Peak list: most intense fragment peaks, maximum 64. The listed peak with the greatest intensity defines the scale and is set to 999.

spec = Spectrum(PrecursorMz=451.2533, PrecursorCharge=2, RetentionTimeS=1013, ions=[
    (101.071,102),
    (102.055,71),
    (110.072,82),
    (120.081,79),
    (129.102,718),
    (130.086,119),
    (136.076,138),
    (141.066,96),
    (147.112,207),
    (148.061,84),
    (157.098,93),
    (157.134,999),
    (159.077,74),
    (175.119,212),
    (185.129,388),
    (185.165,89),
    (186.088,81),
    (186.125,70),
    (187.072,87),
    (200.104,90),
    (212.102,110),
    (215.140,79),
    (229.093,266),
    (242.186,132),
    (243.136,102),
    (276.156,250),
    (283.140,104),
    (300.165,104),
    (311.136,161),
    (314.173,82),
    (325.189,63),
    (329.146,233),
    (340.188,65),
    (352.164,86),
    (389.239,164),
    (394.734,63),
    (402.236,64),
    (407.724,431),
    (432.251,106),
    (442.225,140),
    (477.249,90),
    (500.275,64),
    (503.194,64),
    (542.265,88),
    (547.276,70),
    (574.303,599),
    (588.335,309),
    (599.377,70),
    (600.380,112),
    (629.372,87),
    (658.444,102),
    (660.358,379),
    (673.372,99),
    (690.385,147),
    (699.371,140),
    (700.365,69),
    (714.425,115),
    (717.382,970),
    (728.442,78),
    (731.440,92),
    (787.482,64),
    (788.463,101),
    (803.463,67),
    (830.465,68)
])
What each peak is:
  148.061 y1
  276.156 y2
  389.239 y3
  588.335 y5
  717.382 y6
  830.465 y7
  185.129 b2
  314.173 b3
  500.275 y4-NH3
  699.371 y6-H2O
  157.134 a2
  311.136 int EAQ-H2O
  329.146 int EAQ
  101.071 Imm-Q
  102.055 Imm-E
Candidate sequences: {"ALEAQLKE": 0.99}
Modified residues: none | Chemical formula: C39H68N10O14 | Cleavages seen: 6 of 7 | Source protein: Patatin (Celly_1375, F0RHT8) | Position in protein: 253-260 | Species: Cellulophaga lytica | Residues whose order the peaks leave open: A4-Q5

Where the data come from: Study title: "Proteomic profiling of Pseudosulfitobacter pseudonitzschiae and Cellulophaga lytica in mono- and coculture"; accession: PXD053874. Organisms in this study: Cellulophaga lytica and Pseudosulfitobacter pseudonitzschiae. Sample conditions: material: cells from agar colonies; medium: RMAR agar (1.2% agar). Protein digestion was performed with trypsin. Instrument: Orbitrap Exploris 480; fragmentation: HCD.